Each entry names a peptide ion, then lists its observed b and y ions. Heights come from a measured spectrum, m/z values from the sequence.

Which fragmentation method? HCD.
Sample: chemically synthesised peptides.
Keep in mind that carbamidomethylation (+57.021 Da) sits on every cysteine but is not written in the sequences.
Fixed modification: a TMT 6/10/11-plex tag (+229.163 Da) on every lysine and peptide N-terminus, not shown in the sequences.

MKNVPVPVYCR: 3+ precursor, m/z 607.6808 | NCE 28
175.119 / 8 y1
347.671 / 6 y5²⁺
359.738 / 5 b2²⁺
361.211 / 2 b1
416.759 / 24 b3²⁺
445.731 / 2 y7²⁺
466.294 / 100 b4²⁺
498.213 / 2 y3
514.820 / 5 b5²⁺
564.354 / 54 b6²⁺
662.415 / 13 b8²⁺
694.334 / 27 y5
730.916 / 3 y10²⁺
743.946 / 4 b9²⁺
793.403 / 3 y6
823.962 / 3 b10²⁺
890.455 / 36 y7
931.580 / 3 b4
989.524 / 1 y8
1127.701 / 2 b6

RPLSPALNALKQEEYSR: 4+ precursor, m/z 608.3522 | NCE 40
175.119 / 46 y1
193.639 / 8 b1²⁺
242.166 / 3 b2²⁺
262.151 / 10 y2
298.708 / 7 b3²⁺
342.224 / 21 b4²⁺
386.271 / 18 b1
390.750 / 12 b5²⁺
425.214 / 33 y3
426.269 / 50 b6²⁺
482.811 / 43 b7²⁺
539.832 / 100 b8²⁺
540.684 / 31 b11³⁺
554.257 / 29 y4
575.351 / 57 b9²⁺
583.370 / 10 b12³⁺
584.812 / 24 y7²⁺
626.384 / 18 b13³⁺
631.893 / 16 b10²⁺
641.354 / 23 y8²⁺
669.398 / 16 b14³⁺
676.872 / 33 y9²⁺
682.379 / 2 y16³⁺
683.299 / 22 y5
683.440 / 7 b4
723.753 / 2 b15³⁺
733.894 / 57 y10²⁺
752.763 / 13 b16³⁺
780.493 / 3 b5
790.436 / 34 y11²⁺
810.522 / 5 b11²⁺
811.358 / 40 y6
825.954 / 25 y12²⁺
851.530 / 29 b6
874.481 / 31 y13²⁺
917.997 / 8 y14²⁺
939.072 / 2 b13²⁺
964.614 / 10 b7
974.539 / 2 y15²⁺
1003.594 / 3 b14²⁺
1023.065 / 9 y16²⁺
1078.657 / 10 b8
1149.694 / 8 b9
1168.616 / 7 y7
1262.778 / 5 b10
1281.700 / 3 y8
1352.737 / 2 y9
1466.780 / 2 y10

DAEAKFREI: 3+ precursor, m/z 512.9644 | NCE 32
132.102 / 9 y1
261.145 / 3 y2
345.197 / 37 b1
416.234 / 8 b2
417.246 / 9 y3
461.290 / 2 y5²⁺
487.290 / 100 b5²⁺
496.808 / 70 y6²⁺
545.277 / 39 b3
560.824 / 34 b6²⁺
561.329 / 24 y7²⁺
564.314 / 4 y4
596.848 / 63 y8²⁺

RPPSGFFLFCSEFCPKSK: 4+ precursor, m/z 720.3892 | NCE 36
362.719 / 1 b5²⁺
376.276 / 7 y1
386.271 / 4 b1
436.253 / 3 b6²⁺
459.313 / 13 y4²⁺
463.308 / 4 y2
509.787 / 12 b7²⁺
539.328 / 8 y5²⁺
566.329 / 15 b8²⁺
612.862 / 10 y6²⁺
639.863 / 9 b9²⁺
677.384 / 5 y7²⁺
720.900 / 100 y8²⁺
800.915 / 17 y9²⁺
827.916 / 10 b12²⁺
831.762 / 1 y17³⁺
871.499 / 3 b6
874.449 / 16 y10²⁺
901.450 / 4 b13²⁺
917.618 / 6 y4
930.991 / 5 y11²⁺
981.466 / 3 b14²⁺
1004.525 / 1 y12²⁺
1018.567 / 4 b7
1077.649 / 2 y5
1131.651 / 3 b8
1247.139 / 1 y17²⁺
1278.720 / 2 b9